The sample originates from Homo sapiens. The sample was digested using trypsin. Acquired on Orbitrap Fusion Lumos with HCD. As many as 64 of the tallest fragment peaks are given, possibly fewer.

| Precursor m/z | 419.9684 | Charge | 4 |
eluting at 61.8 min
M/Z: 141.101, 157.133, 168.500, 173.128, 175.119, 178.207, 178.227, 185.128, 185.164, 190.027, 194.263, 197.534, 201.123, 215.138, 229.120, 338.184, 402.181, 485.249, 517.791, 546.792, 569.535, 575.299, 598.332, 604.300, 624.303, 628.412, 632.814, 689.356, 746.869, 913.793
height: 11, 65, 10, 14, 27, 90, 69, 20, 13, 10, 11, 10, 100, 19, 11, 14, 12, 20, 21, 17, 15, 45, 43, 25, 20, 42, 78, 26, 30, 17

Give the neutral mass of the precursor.
Applying (m/z − 1.00728) × 4 yields 1675.844 Da.

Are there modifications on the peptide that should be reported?
Yes - a diglycine remnant of ubiquitin on K11.

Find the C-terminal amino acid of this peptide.
Arginine [R].

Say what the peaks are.
mz,ion
175.119,y1 +R
517.791,y6++
575.299,y7++ +D
632.814,y8++ +D
689.356,y9++ +L
746.869,y10++ +D
185.128,b2 +AL
338.184,y4-NH3++
624.303,y8-NH3++
157.133,a2

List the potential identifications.
ALDLDDRWQFK(+114.04)R (99%)

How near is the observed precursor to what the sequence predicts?
The mass error is +0.9 ppm, as the calculated m/z is 419.9680.